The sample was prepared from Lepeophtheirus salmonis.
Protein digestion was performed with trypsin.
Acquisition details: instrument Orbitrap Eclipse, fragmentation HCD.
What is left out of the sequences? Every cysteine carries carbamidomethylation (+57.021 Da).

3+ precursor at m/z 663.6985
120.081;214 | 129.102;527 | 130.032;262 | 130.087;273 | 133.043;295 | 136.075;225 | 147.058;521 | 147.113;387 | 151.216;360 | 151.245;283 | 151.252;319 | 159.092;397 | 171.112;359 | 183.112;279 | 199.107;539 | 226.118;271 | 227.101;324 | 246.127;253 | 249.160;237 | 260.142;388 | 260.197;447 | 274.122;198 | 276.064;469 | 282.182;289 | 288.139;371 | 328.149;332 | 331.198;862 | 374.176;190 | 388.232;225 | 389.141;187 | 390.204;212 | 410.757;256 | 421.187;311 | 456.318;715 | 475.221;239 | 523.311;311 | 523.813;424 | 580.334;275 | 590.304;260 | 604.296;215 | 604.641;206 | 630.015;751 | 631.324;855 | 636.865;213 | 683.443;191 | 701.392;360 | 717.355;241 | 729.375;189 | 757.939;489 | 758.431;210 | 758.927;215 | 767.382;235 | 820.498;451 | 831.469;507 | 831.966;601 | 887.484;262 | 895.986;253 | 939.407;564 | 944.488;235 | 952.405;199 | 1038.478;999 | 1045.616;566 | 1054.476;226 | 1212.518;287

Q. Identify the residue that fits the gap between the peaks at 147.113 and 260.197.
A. It works out to 113.084, which fits leucine or isoleucine (L/I) (residue mass 113.084).

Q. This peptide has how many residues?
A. 17 amino acid residues.

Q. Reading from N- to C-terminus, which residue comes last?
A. Lysine (K)

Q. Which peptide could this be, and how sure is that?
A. TPEFLELNPQHNIPVLK (firm, 99%)

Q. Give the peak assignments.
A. immonium F at 120.081, y1-H2O at 129.102, y1-NH3 at 130.087, y1 at 147.113, a2 at 171.112, b2 at 199.107, y2 at 260.197, b3 at 328.149, internal EFL at 390.204, y7^2+ at 410.757, y4 at 456.318, b4 at 475.221, y9^2+ at 523.311, y10^2+ at 580.334, internal PQHNI at 590.304, y16^3+ at 630.015, y11^2+ at 636.865, y6 at 683.443, y12^2+ at 701.392, b6 at 717.355, y13^2+ at 757.939, b13^2+ at 767.382, y7 at 820.498, y14^2+ at 831.469, y14^2+ 13C at 831.966, y15-NH3^2+ at 887.484, y15^2+ at 895.986, b8 at 944.488, y9 at 1045.616